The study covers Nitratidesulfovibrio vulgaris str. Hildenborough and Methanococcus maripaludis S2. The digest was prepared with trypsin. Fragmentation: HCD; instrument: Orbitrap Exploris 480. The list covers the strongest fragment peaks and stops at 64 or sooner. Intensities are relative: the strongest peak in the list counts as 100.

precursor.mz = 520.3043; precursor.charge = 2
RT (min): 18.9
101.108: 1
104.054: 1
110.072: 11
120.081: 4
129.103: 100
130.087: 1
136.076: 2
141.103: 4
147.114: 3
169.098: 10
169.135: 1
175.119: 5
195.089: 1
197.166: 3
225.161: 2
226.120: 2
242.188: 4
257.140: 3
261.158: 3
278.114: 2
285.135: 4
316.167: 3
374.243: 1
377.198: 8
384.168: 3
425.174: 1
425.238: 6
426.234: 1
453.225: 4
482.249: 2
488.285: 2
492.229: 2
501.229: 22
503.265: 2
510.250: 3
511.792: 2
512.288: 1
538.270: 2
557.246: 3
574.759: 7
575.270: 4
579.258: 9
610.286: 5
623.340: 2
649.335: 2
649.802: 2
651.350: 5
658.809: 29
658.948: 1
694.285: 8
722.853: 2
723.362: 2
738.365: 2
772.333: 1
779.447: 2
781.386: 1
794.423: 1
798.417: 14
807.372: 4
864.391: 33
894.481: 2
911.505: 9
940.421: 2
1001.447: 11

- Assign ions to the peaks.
  y_1 147.11
y_2 261.16
y_3 374.24
y_4 488.29
y_5 651.35
y_6 798.42
y_7 911.51
b_2 242.19
b_6 779.45
y_1-18 129.10
y_1-17 130.09
y_6-17 781.39
y_7-17 894.48
b_2-17 225.16
b_5-17 649.34
a_1 101.11
precursor-17(2+) 511.79
Imm-F 120.08
Imm-Y 136.08

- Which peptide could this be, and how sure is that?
  KLFYNLNK (firm, 99%)
Likely interfering peptide: IKPAFHGLDSDMAR (3+), giving y_1 175.12, y_3 377.20, y_4 492.23, y_5 579.26, y_6 694.29, y_7 807.37, y_8 864.39, y_9 1001.45